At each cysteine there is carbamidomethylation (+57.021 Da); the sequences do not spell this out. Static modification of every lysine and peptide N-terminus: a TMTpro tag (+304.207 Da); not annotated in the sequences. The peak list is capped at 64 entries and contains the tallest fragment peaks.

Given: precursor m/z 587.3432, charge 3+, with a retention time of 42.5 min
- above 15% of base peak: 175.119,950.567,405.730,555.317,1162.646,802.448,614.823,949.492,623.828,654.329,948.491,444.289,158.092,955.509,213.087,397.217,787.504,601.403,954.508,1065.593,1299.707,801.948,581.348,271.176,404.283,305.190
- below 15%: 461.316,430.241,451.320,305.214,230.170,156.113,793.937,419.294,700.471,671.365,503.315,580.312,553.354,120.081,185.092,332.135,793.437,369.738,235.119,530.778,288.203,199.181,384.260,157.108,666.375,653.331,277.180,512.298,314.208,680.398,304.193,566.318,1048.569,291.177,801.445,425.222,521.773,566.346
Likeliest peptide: RHPDYSVSLLLR
Confidence: 0.99
Modifications: only the fixed ones | Calculated monoisotopic mass: 1759.0065 Da | Matched intensity: 57% | Bonds covered: 10 of 11 | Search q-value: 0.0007 | Species: Rattus norvegicus | Neutral mass: 1759.008 Da | Residues whose order the peaks leave open: none
Marked peaks: 157.11 y(1)-H2O, 158.09 y(1)-NH3, 175.12 y(1), 185.09 int PD-CO, 213.09 int PD, 235.12 int HP, 271.18 y(2)-NH3, 288.20 y(2), 291.18 b(2)-NH3 2+, 305.21 intact tag, 314.21 int SLL, 384.26 y(3)-NH3, 397.22 b(4)-NH3 2+, 405.73 b(4) 2+, 461.32 b(1), 521.77 b(6)-H2O 2+, 530.78 b(6) 2+, 580.31 b(7) 2+, 601.40 y(5), 614.82 b(8)-H2O 2+, 623.83 b(8) 2+, 671.37 b(9)-H2O 2+, 700.47 y(6), 787.50 y(7), 950.57 y(8), 955.51 b(5)-H2O, 1048.57 y(9)-NH3, 1065.59 y(9), 1162.65 y(10), 1299.71 y(11)

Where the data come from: Sample: Rattus norvegicus. Sample conditions: material: whole brain. The protease here was trypsin. MS2 spectra: HCD, acquired on Orbitrap Fusion.